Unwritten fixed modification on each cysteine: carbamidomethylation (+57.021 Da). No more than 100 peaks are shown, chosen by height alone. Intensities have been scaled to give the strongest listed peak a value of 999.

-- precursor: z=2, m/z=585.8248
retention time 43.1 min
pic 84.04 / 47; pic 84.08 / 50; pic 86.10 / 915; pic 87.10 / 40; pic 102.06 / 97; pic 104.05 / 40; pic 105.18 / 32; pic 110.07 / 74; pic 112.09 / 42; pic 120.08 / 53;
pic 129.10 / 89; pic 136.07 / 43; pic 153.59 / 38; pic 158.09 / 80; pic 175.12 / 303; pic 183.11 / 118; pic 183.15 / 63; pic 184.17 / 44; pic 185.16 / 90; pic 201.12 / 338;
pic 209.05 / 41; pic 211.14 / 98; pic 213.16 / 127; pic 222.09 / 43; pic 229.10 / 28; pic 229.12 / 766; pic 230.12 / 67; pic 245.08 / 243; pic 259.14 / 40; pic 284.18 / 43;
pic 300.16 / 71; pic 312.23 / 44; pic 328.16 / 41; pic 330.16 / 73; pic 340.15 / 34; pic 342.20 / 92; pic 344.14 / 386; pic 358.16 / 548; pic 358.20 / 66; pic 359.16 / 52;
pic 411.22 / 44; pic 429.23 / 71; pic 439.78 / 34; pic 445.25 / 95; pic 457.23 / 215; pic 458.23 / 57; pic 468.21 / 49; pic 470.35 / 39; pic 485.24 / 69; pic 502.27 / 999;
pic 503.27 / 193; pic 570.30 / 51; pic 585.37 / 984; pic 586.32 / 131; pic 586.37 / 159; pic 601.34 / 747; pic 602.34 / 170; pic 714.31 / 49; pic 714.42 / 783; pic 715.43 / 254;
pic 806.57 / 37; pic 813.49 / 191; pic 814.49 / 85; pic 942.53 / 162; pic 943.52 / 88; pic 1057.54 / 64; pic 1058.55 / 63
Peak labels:
84.04: imm. E-H2O
86.10: imm. L/I
87.10: imm. L/I iso1
102.06: imm. E
112.09: imm. R-NH3
158.09: y1-NH3
175.12: y1
185.16: VL-CO internal
201.12: a2
213.16: VL internal
229.12: b2
230.12: b2 iso1
245.08: DE internal
312.23: VLV internal
330.16: a3
340.15: b3-H2O
342.20: EVL internal
344.14: DEV internal
358.16: b3
359.16: b3 iso1
429.23: a4
445.25: y5
457.23: b4
485.24: y6-NH3
502.27: y6
503.27: y6 iso1
601.34: y7
602.34: y7 iso1
714.42: y8
715.43: y8 iso1
813.49: y9
814.49: y9 iso1
942.53: y10
943.52: y10 iso1
Proposed peptides:
  IDEVLVGGGGVR (0.99)
Mods: none
Formula: C50H87N15O17
Precursor error: -4.6 ppm
Matched intensity: 75%
Bonds covered: 7 of 11
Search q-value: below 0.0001
Species: Nitrospira moscoviensis
Observed mass: 1169.635 Da

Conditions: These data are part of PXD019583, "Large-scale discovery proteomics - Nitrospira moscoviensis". The sample derives from Nitrospira moscoviensis. The protein sample was treated with trypsin for digestion. Spectrometer: Q Exactive.